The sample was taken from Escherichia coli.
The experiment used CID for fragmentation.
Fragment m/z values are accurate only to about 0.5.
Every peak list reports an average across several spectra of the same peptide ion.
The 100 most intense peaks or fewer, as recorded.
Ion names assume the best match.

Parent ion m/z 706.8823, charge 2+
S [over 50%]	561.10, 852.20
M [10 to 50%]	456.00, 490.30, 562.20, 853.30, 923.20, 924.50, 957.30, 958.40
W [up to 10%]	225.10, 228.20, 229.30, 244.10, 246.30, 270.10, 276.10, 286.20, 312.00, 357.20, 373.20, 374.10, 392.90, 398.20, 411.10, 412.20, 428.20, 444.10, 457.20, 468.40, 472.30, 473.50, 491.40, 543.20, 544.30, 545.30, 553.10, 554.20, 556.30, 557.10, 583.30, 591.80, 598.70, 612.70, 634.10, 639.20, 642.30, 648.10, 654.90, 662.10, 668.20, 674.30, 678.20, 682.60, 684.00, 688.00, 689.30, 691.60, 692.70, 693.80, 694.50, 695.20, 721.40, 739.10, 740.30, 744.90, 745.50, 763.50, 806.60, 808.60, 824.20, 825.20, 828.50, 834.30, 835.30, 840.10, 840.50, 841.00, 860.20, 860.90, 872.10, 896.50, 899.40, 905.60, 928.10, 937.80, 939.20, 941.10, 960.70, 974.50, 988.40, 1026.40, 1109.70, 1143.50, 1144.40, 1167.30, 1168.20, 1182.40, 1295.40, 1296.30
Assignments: 490.30 y4; 561.10 y5; 674.30 y6; 957.30 y9; 1143.50 y10; 270.10 b3; 456.00 b4; 739.10 b7; 852.20 b8; 923.20 b9; 1167.30 b11; 834.30 b8-18; 428.20 a4; 491.40 y4 isotope; 562.20 y5 isotope; 835.30 b8-18 isotope; 853.30 b8 isotope; 958.40 y9 isotope; 1144.40 y10 isotope; 1168.20 b11 isotope
Putative peptide: GIVWPDAIAPFQV
Confidence: 99%
Formula: C69H101N15O17
Theoretical neutral mass: 1411.7500 Da
Protein: Proline--tRNA ligase (proS, P16659)
Protein positions: 464-476
Organism: Escherichia coli
Order not fixed by the main ion series: G1-V3, P5-A7, P10-F11, Q12-V13